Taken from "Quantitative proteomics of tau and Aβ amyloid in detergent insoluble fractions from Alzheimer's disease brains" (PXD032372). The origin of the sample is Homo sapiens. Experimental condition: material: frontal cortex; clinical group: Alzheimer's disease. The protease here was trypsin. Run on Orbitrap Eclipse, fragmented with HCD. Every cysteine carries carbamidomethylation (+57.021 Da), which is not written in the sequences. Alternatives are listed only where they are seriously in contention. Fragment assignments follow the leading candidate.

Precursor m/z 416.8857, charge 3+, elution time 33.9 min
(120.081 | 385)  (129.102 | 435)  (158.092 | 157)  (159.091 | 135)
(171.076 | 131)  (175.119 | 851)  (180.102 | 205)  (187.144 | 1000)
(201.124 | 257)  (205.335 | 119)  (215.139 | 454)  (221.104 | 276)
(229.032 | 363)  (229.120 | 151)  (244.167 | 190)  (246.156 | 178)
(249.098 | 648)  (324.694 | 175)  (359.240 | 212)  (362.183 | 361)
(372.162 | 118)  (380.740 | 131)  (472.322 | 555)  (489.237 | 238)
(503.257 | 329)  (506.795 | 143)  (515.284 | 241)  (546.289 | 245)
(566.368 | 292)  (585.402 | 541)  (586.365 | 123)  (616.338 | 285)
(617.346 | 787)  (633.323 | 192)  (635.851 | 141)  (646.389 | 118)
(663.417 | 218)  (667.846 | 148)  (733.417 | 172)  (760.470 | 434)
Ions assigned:
* 175.119 = y1 +R
* 546.289 = y4 +ELE
* 633.323 = y5 +S
* 515.284 = b5
* 616.338 = b6 +T
* 158.092 = y1-NH3
Suggested sequence: KASLDTSELER
Confidence: 0.90
Mods: none | Chemical formula: C51H89N15O21 | Calculated mass: 1247.6357 Da | Share of listed intensity explained: 16% | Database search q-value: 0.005 | Source protein: Triple functional domain protein (TRIO, O75962) | Residues: 2120-2130 | Species: Homo sapiens